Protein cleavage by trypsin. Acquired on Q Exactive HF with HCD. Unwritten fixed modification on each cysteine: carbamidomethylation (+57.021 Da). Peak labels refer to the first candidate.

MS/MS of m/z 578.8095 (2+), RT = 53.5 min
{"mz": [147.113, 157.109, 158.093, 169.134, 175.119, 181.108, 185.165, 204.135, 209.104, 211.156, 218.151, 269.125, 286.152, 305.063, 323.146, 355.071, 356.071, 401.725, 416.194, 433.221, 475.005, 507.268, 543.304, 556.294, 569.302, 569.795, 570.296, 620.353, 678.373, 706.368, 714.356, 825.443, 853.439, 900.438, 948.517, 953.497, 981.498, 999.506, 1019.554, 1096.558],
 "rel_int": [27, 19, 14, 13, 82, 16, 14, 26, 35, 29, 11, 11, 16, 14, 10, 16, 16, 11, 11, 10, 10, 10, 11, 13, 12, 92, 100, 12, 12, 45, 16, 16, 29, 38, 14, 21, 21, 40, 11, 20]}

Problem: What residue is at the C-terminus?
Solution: Lysine [K].

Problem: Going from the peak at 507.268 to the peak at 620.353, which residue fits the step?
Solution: The distance between the peaks is 113.085, which fits the residue mass of leucine or isoleucine (L/I), 113.084.

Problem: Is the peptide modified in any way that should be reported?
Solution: No, none.

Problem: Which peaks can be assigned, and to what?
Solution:
- 147.113: y1 +K
- 204.135: y2 +G
- 948.517: y9
- 1019.554: y10 +A
- 209.104: b2 +HA
- 323.146: b3 +N
- 507.268: b5 +IA
- 620.353: b6 +L
- 181.108: a2
- 570.296: parent-NH3++

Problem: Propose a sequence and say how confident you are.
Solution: HANIALFADGK
Confidence in the match: probable, 95%
Other candidates: none found
Probably co-isolated: RVWTYFQR (2+, m/z 578.31): y1 175.119, b4 543.304, b5 706.368, y5 714.356, b6 853.439, y6 900.438, b7 981.498, y7 999.506